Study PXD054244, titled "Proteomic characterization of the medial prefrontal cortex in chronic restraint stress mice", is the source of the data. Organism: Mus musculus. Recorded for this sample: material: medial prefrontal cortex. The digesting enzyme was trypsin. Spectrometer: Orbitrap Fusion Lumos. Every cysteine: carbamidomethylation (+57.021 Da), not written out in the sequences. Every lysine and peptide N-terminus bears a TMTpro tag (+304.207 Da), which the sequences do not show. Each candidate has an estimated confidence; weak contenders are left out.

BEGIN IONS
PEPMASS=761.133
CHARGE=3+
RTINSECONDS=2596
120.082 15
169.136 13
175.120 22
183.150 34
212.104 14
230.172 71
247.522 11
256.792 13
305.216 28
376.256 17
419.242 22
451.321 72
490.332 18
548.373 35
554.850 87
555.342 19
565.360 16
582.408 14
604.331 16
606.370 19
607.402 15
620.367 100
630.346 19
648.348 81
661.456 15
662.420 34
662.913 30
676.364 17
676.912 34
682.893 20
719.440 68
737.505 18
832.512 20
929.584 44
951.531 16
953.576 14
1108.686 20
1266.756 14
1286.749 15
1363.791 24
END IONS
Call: KIEEMLPLGPNK (very high)
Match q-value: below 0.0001
Taxon: Mus musculus
Neutral mass: 2280.377 Da
Stretches of unproven order: I2-E3
Explained peaks: 451.321 y1 +K, 565.360 y2 +N, 662.420 y3 +P, 719.440 y4 +G, 832.512 y5 +L, 929.584 y6 +P, 737.505 b1 +K, 490.332 b3^2 +IE, 1108.686 b4 +E, 554.850 b4^2, 620.367 b5^2 +M, 676.912 b6^2 +L, 212.104 internal-PN, 305.216 tag ion